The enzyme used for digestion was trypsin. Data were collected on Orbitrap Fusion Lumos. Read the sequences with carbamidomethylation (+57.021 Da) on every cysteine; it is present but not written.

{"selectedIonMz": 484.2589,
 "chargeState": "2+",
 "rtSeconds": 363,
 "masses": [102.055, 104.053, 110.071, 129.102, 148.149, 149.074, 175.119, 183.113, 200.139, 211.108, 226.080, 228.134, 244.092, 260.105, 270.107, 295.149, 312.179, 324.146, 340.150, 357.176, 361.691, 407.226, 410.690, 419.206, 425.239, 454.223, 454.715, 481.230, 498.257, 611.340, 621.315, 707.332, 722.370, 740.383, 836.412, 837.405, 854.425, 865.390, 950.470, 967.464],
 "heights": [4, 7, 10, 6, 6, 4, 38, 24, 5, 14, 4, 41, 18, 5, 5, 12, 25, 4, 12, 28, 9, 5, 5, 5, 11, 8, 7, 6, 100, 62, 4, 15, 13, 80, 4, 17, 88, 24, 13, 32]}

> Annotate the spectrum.
175.12 = y1 +R | 312.18 = y2 +H | 498.26 = y3 +W | 611.34 = y4 +I | 740.38 = y5 +E | 854.43 = y6 +N | 228.13 = b2 +LN | 357.18 = b3 +E | 295.15 = y2-NH3 | 481.23 = y3-NH3 | 722.37 = y5-H2O | 361.69 = y5-H2O++ | 836.41 = y6-H2O | 837.41 = y6-NH3 | 419.21 = y6-NH3++ | 211.11 = b2-NH3 | 340.15 = b3-NH3 | 200.14 = a2 | 226.08 = NE-H2O internal | 244.09 = NE internal | 324.15 = WH internal | 102.06 = Imm-E | 110.07 = Imm-H

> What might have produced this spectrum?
{"LNEIWHR": "99%"}

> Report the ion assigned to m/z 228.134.
What appears at m/z 228.134 is b2, namely the first 2 residues (LN), charge 1+.

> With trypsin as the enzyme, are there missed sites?
No missed cleavages.

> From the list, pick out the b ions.
b2 and b3.

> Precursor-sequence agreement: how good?
Against the calculated m/z of 484.2591, the error is -0.3 ppm.